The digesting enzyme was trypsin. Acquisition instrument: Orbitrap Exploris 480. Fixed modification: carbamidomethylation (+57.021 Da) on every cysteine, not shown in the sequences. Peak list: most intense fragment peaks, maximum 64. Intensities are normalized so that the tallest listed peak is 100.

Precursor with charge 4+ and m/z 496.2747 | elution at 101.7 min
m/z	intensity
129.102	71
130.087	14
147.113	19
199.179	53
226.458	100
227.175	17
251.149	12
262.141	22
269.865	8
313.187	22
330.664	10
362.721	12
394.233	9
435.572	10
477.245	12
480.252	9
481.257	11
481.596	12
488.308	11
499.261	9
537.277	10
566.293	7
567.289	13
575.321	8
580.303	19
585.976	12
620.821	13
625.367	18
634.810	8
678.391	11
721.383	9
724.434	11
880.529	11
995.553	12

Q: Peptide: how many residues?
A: Number of residues: 18.

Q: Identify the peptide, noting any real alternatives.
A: LLKADHHATN(deam)GVVHLIDK
Confidence in the match: 95%

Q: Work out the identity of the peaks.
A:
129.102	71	y1-18
130.087	14	y1-17
147.113	19	y1
199.179	53	a2
226.458	100	unknown
227.175	17	b2
251.149	12	HL internal
262.141	22	y2
269.865	8	unknown
313.187	22	y5^2
330.664	10	unknown
362.721	12	y6^2
394.233	9	unknown
435.572	10	y12^3
477.245	12	unknown
480.252	9	unknown
481.257	11	y13^3
481.596	12	y13^3+i
488.308	11	y4
499.261	9	unknown
537.277	10	unknown
566.293	7	unknown
567.289	13	unknown
575.321	8	y11-18^2
580.303	19	b11^2
585.976	12	y16^3
620.821	13	b12-18^2
625.367	18	y5
634.810	8	unknown
678.391	11	b6
721.383	9	y13^2
724.434	11	y6
880.529	11	y8
995.553	12	y9

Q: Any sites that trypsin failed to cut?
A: 1, namely after K3.

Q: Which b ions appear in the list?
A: b2, b6 and b11.

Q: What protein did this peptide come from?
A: Transforming growth factor-beta-induced protein ig-h3 (TGFBI, Q15582), residues 217 to 234.

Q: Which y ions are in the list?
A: y1, y2, y4, y5, y6, y8, y9, y12, y13 and y16.